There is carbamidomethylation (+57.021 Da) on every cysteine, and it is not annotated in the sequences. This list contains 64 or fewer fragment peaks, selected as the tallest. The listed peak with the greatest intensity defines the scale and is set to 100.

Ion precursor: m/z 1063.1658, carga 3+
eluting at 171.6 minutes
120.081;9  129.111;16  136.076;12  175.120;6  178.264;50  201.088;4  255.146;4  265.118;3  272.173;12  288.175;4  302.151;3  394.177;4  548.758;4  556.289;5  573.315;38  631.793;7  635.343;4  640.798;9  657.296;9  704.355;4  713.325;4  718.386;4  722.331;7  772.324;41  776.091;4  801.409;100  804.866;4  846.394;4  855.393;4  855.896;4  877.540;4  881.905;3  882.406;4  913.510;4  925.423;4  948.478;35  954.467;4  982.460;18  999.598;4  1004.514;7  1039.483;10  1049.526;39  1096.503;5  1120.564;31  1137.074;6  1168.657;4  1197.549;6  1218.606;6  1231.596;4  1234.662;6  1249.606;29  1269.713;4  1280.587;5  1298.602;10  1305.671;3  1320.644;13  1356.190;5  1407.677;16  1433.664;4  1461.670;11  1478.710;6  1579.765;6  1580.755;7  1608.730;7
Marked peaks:
mz,ion
175.120,y(1) +R
272.173,y(2) +P
573.315,y(5) +PGF
704.355,y(6) +M
801.409,y(7) +P
948.478,y(8) +F
1049.526,y(9) +T
1120.564,y(10) +A
1249.606,y(11) +E
1320.644,y(12) +A
1407.677,y(13) +S
1478.710,y(14) +A
1579.765,y(15) +T
657.296,b(6)
772.324,b(7) +D
982.460,b(9) +PL
1039.483,b(10) +G
1096.503,b(11) +G
548.758,b(11)^2
1197.549,b(12) +T
1298.602,b(13) +T
1461.670,b(14) +Y
1608.730,b(15) +F
804.866,b(15)^2
855.393,b(16)^2 +T
255.146,y(2)-17
556.289,y(5)-17
1231.596,y(11)-18
1280.587,b(13)-18
640.798,b(13)-18^2
722.331,b(14)-18^2
846.394,b(16)-18^2
881.905,b(17)-18^2
882.406,b(17)-17^2
925.423,b(18)-18^2
954.467,a(9)
1433.664,a(14)
201.088,AE internal
265.118,TY internal
302.151,PGF internal
120.081,Imm-F
136.076,Imm-Y
855.896,b(16)^2+i
1580.755,y(15)+i
Peptide: VRGDNDDPLGGTTYFTASAEATFPMPGFPR
Confidence: firm, 99%
Elemental formula: C141H207N37O46S | Monoisotopic mass: 3186.4717 Da | Precursor mass error: +1.2 ppm | Explained intensity: 79% | Cleavages seen: 21 of 29 | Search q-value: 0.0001 | Organism: Rhizobium etli | Neutral mass: 3186.476 Da | Residues whose order the peaks leave open: V1-D6, P8-L9, P26-F28

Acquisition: The origin of the sample is Rhizobium etli CFN 42. Digestion protease: trypsin. The instrument in this experiment was LTQ; ions were fragmented by HCD.